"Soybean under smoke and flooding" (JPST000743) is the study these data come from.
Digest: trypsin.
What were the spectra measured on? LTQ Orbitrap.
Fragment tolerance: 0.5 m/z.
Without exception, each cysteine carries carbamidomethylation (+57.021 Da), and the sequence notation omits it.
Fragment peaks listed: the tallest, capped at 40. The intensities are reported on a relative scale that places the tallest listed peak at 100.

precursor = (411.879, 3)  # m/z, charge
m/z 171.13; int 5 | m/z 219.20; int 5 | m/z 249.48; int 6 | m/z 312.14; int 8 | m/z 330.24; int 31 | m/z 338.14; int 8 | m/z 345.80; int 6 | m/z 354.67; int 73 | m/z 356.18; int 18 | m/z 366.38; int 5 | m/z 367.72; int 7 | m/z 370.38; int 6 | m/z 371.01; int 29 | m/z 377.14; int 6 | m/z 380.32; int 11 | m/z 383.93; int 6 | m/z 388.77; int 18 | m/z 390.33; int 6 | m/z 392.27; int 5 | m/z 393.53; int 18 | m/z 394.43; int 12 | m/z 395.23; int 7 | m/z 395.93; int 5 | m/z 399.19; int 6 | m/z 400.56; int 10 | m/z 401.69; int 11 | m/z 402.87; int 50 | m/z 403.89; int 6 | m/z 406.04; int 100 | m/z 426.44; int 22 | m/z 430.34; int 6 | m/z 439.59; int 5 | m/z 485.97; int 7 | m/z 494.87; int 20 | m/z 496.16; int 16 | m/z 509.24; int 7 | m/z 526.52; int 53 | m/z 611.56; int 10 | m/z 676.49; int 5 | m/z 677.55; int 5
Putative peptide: NKPSVPESGYR (prob. 99%)
Modified residues: none; Chemical formula: C53H84N16O18; Intensity explained: 41%; Backbone bonds with an ion: 4 of 10; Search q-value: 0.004; Precursor neutral mass: 1232.615 Da
Peak labels:
  338.14 y2
  611.56 y5
  354.67 y6^2
  496.16 y9^2
  526.52 b5
  406.04 precursor-H2O^3